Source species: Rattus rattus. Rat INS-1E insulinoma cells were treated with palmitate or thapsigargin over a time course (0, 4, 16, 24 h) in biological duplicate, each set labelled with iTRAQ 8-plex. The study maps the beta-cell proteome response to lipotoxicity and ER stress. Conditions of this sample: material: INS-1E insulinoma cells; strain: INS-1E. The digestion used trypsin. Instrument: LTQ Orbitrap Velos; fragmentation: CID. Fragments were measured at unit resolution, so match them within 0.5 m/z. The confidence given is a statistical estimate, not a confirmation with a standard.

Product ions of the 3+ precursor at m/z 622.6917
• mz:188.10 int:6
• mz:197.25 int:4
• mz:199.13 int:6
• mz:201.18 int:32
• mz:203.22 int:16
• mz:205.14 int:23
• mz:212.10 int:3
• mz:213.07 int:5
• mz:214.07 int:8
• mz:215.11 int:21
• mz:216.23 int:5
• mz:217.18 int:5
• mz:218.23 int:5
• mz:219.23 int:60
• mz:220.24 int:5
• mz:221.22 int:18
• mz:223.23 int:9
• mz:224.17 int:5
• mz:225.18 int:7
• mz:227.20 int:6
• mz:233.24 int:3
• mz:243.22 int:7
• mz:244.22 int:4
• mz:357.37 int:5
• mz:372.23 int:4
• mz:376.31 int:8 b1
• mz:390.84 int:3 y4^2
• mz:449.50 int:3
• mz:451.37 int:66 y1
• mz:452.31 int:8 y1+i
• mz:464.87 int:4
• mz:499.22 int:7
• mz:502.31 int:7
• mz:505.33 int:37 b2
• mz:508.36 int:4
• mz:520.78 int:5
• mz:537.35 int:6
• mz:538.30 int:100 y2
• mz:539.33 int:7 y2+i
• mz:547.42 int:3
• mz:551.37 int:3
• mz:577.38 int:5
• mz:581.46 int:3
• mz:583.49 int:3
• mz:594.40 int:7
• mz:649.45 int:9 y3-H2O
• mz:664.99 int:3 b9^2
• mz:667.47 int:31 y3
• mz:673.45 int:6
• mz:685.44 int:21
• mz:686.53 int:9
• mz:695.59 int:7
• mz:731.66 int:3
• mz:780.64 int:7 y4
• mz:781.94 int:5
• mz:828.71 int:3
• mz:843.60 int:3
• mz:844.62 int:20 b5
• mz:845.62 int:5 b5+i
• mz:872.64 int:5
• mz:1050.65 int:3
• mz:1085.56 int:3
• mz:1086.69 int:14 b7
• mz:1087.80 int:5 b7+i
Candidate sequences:
1. [iTRAQ8plex]-AEPEILELESK[iTRAQ8plex] [almost certain]
Mods: an iTRAQ 8-plex tag on the N-terminus and an iTRAQ 8-plex tag on K11 | Molecular formula: C69[13C]14H140N18[15N]2O27 | Share of listed intensity explained: 45% | Backbone bonds with an ion: 7 of 10 | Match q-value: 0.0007 | Source protein: A-kinase anchor protein 12 (Akap12, Q5QD51) | Position in protein: 1492-1502 | Neutral mass: 1865.053 Da